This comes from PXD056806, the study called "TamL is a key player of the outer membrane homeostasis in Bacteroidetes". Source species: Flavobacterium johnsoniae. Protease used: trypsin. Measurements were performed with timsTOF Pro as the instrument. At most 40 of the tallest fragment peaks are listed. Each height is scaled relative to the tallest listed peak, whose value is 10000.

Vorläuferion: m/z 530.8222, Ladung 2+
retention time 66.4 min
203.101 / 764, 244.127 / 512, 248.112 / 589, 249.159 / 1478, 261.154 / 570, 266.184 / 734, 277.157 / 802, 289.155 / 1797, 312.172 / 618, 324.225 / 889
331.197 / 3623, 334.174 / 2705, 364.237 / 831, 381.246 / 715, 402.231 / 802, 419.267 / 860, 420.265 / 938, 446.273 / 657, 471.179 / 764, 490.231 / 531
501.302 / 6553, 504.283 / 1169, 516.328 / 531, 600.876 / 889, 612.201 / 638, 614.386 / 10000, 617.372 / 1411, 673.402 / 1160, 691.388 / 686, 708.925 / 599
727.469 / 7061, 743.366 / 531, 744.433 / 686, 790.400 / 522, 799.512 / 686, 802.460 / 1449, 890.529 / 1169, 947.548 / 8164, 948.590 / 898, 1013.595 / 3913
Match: IGYILGLPSK
Conf.: confident, 99%
Mods: none
Chemical formula: C51H85N11O13
Backbone bonds with an ion: 7 of 9
Source protein: DNA-directed RNA polymerase subunit beta' (rpoC, A5FIJ4)
Protein positions: 124-133
Protein's organism: Flavobacterium johnsoniae
Neutral mass: 1059.630 Da
Residues the ladder does not order: P8-K10
Interpreted peaks:
y3	331.20
y5	501.30
y6	614.39
y7	727.47
y7++	364.24
y8	890.53
y9	947.55
b3	334.17
b6	617.37
LGLP internal	381.25